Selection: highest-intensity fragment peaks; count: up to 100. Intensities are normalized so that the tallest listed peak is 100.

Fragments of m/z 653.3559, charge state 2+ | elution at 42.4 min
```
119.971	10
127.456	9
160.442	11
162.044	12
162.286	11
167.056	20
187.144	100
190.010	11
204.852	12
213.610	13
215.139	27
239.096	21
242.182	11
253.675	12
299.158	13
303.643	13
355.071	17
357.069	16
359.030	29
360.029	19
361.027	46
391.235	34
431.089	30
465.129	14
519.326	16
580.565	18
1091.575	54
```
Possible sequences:
1. TIEENISKPFK	0.90
Chemical formula: C59H96N14O19
Calculated mass: 1304.6976 Da
Precursor error: -0.3 ppm
Intensity explained: 38%
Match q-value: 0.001
Protein match: Vacuolar protein sorting-associated protein 3, putative (PBANKA_1019600, A0A509AMZ2)
Order not shown by the fragments: T1-I2, E3-S7, P9-K11
Explained peaks: [(187.14, "a2"), (215.14, "b2"), (391.24, "y3"), (519.33, "y4"), (1091.58, "y9")]

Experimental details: The sample analysed here came from Plasmodium berghei ANKA. Proteins separated by SDS-PAGE, 180-220 kDa band excised, in-gel trypsin digestion, TiO2 then Fe-NTA phosphopeptide enrichment; nanoLC C18 90 min gradient, Orbitrap Fusion Lumos DDA with HCD. Experimental condition: strain: ANKA. The protease here was trypsin. The experiment used Orbitrap Fusion Lumos as its mass spectrometer.